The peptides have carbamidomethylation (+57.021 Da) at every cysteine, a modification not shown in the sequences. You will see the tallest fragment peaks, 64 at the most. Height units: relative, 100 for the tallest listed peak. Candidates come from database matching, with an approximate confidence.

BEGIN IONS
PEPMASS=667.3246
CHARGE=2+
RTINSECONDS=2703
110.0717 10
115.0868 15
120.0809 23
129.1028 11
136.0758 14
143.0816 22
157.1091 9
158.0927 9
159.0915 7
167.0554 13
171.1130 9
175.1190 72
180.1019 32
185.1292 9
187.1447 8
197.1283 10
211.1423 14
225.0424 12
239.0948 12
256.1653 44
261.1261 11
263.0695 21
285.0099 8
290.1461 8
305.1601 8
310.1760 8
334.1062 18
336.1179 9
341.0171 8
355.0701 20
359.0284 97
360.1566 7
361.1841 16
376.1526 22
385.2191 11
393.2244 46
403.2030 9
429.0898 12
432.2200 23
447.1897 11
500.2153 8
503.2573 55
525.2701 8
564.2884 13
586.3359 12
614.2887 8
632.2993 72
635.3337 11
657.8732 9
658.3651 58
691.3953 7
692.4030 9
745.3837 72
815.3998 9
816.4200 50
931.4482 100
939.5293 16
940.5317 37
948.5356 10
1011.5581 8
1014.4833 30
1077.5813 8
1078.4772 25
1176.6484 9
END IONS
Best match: AALM[+15.9949]DALEAAADR - 0.99
Calculated mass: 1332.6344 Da
Explained intensity: 54%
Bonds covered: 11 of 12
Identified fragments:
115.0868	a2
143.0816	b2
157.1091	y1-H2O
158.0927	y1-NH3
175.1190	y1
185.1292	int AL
256.1653	b3
261.1261	int LM[+15.9949]
263.0695	int M[+15.9949]D
290.1461	y2
334.1062	int M[+15.9949]DA
361.1841	y3
376.1526	int LM[+15.9949]D
403.2030	b4
432.2200	y4
447.1897	int ALM[+15.9949]D
500.2153	b5-H2O
503.2573	y5
525.2701	b6-CH4SO
614.2887	y6-H2O
632.2993	y6
745.3837	y7
816.4200	y8
931.4482	y9
1014.4833	y10-CH4SO
1078.4772	y10

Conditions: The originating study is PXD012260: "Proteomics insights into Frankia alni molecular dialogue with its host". The sample comes from Frankia alni ACN14a. Experimental condition: strain: ACN14a. Protease used: trypsin. Data acquired on Q Exactive.